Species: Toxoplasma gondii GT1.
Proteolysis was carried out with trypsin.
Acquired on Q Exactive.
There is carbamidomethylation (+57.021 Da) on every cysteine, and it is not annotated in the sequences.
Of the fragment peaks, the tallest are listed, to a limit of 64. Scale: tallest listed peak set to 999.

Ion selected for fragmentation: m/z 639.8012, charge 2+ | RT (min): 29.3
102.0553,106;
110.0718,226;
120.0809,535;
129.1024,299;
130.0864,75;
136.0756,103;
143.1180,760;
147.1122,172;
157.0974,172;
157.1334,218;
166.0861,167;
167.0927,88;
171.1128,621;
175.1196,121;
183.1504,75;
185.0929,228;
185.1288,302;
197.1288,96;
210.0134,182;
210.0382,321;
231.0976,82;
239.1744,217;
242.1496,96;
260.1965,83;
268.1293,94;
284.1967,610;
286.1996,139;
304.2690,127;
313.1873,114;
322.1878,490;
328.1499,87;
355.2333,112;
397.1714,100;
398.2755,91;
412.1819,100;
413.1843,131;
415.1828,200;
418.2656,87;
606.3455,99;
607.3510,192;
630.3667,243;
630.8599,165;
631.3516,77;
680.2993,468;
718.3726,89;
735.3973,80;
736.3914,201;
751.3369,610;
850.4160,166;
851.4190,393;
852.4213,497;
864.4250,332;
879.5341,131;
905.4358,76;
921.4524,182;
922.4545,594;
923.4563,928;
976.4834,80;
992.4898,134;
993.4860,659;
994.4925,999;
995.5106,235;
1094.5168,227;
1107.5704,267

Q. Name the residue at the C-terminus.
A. R = arginine.

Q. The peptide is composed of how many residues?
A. Number of residues: 12.

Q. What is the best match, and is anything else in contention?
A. SPTELAGGEDFR
Probability correct: 99%

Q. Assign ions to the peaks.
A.
m/z 102.06: immonium E
m/z 120.08: immonium F
m/z 157.10: a2
m/z 175.12: y1
m/z 185.09: b2
m/z 242.15: LAG internal
m/z 268.13: b3-H2O
m/z 322.19: y2
m/z 328.15: PTE internal
m/z 397.17: b4-H2O
m/z 415.18: b4
m/z 680.30: y6
m/z 751.34: y7
m/z 864.43: y8
m/z 1094.52: y10
Another precursor seems to contribute: GILAADESTGTIK, charge 2, m/z 638.34; its peaks: y1 147.11, b2 171.11, y2 260.20, b3 284.20, b4 355.23, y4 418.27, y6 606.35, y8 850.42, y9 921.45, y10 992.49